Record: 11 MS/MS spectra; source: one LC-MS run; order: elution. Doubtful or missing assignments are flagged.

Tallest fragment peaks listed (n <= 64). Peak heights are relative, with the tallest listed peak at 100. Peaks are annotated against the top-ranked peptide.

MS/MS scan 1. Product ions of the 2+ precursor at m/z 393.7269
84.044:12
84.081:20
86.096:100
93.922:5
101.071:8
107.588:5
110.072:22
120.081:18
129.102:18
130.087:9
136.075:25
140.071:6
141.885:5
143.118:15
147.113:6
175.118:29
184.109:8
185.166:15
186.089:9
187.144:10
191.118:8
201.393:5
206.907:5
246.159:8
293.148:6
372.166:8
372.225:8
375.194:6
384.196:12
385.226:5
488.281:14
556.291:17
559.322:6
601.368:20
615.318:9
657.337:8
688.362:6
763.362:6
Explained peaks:
y1 +R	175.118
y2 +A	246.159
y3 +E	375.194
y4 +L	488.281
y5 +L	601.368
b2 +GQ	186.089
Imm-E-H2O	84.044
Imm-L/I	86.096
Imm-Q	101.071
Matches:
- GQLLEAR (prob. 98%)

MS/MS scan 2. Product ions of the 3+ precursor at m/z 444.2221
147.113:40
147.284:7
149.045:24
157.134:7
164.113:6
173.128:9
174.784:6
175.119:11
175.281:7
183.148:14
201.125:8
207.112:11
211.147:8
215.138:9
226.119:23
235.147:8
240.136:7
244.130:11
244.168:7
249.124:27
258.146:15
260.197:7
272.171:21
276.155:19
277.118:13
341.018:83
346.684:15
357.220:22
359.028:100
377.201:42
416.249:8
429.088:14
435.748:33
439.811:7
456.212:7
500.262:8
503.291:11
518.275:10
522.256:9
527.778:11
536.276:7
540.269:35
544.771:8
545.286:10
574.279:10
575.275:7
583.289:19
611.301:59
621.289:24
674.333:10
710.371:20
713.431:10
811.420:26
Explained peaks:
y1 +K	147.113
y2 +E	276.155
y3 +T	377.201
y4 +Y	540.269
y5 +A	611.301
y6 +V	710.371
y7 +T	811.420
y9++ +DK	527.778
b2 +FE	277.118
b5 +DKT	621.289
y2-H2O	258.146
y4-H2O	522.256
y6-H2O++	346.684
y10-H2O++	583.289
a2	249.124
Matches:
- FEDKTVAYTEK (prob. 99%)

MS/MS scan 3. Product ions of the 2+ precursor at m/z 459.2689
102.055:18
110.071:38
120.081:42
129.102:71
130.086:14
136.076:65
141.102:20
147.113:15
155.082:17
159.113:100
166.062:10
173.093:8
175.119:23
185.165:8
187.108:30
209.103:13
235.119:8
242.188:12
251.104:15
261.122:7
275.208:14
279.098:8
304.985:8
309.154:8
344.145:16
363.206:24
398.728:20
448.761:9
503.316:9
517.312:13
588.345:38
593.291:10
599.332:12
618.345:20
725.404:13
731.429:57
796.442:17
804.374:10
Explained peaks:
y1 +K	147.113
y2 +K	275.208
y4 +DI	503.316
y5 +D	618.345
y6 +L	731.429
b2 +SV	187.108
y1-H2O	129.102
y1-NH3	130.086
a2	159.113
internal LDD	344.145
Matches:
- SVLDDIKK (prob. 99%)
Further peaks fit a co-eluting peptide: EADYVAHATQLR (3+, m/z 458.57): y1 175.119, y4 517.312, y5 588.345, y6 725.404, y7 796.442

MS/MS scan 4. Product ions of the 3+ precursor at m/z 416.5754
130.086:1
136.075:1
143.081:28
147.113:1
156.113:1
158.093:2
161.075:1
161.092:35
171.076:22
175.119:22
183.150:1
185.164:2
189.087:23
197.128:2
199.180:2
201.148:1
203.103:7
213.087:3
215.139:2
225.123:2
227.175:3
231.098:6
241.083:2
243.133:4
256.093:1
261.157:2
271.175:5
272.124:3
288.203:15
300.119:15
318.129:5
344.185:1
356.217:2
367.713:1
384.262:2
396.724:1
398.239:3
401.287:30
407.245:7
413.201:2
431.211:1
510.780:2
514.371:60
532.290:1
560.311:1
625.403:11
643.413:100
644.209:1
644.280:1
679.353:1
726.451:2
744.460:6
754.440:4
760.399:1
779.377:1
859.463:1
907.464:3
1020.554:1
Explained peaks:
y1 +K	147.113
y2 +N	261.157
y4 +RD	532.290
y5 +F	679.353
y6++ +I	396.724
y7 +D	907.464
y8 +L	1020.554
y8++	510.780
y9++ +V	560.311
y1-NH3	130.086
Matches:
- KVLDIFRDNK (prob. 90%)

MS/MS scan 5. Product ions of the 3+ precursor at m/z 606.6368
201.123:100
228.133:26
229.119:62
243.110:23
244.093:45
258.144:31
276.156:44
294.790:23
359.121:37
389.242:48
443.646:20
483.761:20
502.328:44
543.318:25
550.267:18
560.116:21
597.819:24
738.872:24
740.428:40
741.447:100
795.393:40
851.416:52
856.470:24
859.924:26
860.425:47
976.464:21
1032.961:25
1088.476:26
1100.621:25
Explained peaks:
y2 +EK	276.156
y3 +L	389.242
y4 +L	502.328
y9	1100.621
y13++	795.393
y14++ +E	859.924
b2 +VE	229.119
y2-H2O	258.144
y14-NH3++	851.416
a2	201.123
internal EN	244.093
internal NED	359.121
y14++ isotope	860.425
Matches:
- VENEDMNKDQILLEK (prob. 90%)

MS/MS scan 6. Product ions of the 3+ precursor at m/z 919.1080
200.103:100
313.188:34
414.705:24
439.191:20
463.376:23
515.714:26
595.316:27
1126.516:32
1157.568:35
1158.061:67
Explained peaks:
y19++	1157.568
b2 +AQ	200.103
b3 +L	313.188
y19++ isotope	1158.061
Matches:
- AQLEPLQQHLQESQQEISSM[+15.9949]QMR (prob. 30%)
- AQLEPLQQHLQESQQEISSMQM[+15.9949]R (prob. 30%)
- anything else (prob. 40%)
The doubt is over which residue is modified.

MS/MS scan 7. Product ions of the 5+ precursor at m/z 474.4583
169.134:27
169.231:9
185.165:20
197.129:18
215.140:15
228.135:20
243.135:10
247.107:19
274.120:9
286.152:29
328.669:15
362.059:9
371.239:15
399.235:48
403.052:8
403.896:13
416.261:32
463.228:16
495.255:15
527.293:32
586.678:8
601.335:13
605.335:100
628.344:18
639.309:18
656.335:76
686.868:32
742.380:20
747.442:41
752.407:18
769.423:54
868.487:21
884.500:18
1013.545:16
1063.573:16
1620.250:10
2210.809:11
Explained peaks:
y6	747.442
y7 +H	884.500
y8 +E	1013.545
y10++ +PV	605.335
y10+++	403.896
y11++ +Y	686.868
b2 +RE	286.152
b3 +L	399.235
b4 +Q	527.293
b5 +E	656.335
b5++	328.669
b6 +L	769.423
b7 +V	868.487
y12-NH3++	742.380
b5-NH3	639.309
b6-NH3	752.407
a3	371.239
a5	628.344
internal PV-CO	169.134
internal PV	197.129
internal EL-CO	215.140
internal VQ	228.135
internal EL	243.135
internal PVEH	463.228
internal PDKFL	601.335
Matches:
- RELQELVQYPVEHPDKFLK (prob. 99%)

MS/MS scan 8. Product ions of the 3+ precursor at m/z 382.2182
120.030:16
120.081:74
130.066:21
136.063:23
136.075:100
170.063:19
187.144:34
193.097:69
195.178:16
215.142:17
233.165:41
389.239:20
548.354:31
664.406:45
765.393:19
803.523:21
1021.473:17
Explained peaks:
y3 +LEK	389.239
y5 +FK	664.406
y2-NH3++	130.066
a2	193.097
Imm-F	120.081
Imm-Y	136.075
Matches:
- GYFIFKLEK (prob. 90%)

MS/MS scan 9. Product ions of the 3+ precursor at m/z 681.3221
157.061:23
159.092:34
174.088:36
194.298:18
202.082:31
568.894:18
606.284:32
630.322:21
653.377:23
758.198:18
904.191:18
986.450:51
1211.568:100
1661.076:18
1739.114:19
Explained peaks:
y8	986.450
y10 +PQ	1211.568
y10++	606.284
b2 +NS	202.082
a2	174.088
Imm-W	159.092
Matches:
- NSSDWKIPQDGDYEFLK (prob. 60%)
- anything else (prob. 40%)

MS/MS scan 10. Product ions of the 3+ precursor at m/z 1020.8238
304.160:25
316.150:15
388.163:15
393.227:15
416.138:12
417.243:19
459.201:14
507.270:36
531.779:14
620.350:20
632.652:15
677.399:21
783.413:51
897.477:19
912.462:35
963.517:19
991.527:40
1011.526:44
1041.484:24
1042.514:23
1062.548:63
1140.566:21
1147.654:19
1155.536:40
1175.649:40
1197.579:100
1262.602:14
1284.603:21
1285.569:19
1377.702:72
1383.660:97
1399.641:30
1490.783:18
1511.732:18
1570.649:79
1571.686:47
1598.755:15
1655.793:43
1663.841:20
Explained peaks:
y3 +FAR	393.227
y4 +N	507.270
y5 +L	620.350
y6 +Y	783.413
y7 +E	912.462
y8 +E	1041.484
y9 +N	1155.536
y10 +E	1284.603
y13 +GDN	1570.649
b9	991.527
b10 +A	1062.548
b10++	531.779
b11 +L	1175.649
b13 +SD	1377.702
b14 +I	1490.783
b25-NH3++	1399.641
internal ISD	316.150
internal GDNE	416.138
Matches:
- VGISDRYSIALSDIGDNENEEYLNFAR (prob. 99%)

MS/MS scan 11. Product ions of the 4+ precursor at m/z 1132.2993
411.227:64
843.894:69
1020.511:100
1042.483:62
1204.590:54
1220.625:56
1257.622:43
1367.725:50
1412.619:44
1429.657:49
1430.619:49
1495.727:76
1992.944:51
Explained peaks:
y3 +TYK	411.227
y8	1020.511
y10 +TV	1220.625
y11 +F	1367.725
y13 +GA	1495.727
b9	1042.483
b13	1429.657
b15++ +KE	843.894
b13-NH3	1412.619
b36-H2O++	1992.944
Matches:
- HFGYTSYSVSNSVKEIMAEIYKNGPVEGAFTVFSDFLTYK (prob. 60%)
- anything else (prob. 40%)

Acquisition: Taxonomy: Mus musculus. The enzyme used for digestion was trypsin. The mass spectrometer used was Orbitrap Exploris 480, with HCD as the fragmentation method.